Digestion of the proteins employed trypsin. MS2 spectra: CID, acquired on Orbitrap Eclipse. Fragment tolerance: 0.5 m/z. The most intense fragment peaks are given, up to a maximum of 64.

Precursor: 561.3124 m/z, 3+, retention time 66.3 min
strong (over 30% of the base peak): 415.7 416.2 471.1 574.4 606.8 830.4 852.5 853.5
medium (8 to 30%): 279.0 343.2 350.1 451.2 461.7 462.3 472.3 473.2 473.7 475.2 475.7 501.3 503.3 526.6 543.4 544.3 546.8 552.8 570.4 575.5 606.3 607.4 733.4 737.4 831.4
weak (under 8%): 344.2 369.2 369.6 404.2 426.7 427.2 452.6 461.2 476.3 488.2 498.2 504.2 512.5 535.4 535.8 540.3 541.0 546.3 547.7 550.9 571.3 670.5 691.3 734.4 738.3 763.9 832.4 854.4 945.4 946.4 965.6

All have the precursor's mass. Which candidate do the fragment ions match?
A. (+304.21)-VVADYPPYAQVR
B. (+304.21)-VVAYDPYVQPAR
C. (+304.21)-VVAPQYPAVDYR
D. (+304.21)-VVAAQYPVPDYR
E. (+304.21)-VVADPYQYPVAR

(+304.21)-VVAYDPYVQPAR, candidate B. Matches (b and y ions) = 8 for A, 13 for B, 4 for C, 3 for D and 4 for E.

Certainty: confident, 99%
Fragment assignments: {"343.2": "y3", "415.7": "y7^2+", "471.1": "y4", "472.3": "y4 isotope", "473.2": "y8^2+", "475.2": "b6^2+", "503.3": "b2", "570.4": "y5", "571.3": "y5 isotope", "574.4": "b3", "575.5": "b3 isotope", "606.8": "b8^2+", "670.5": "b9^2+", "733.4": "y6", "734.4": "y6 isotope", "737.4": "b4", "738.3": "b4 isotope", "830.4": "y7", "852.5": "b5", "945.4": "y8"}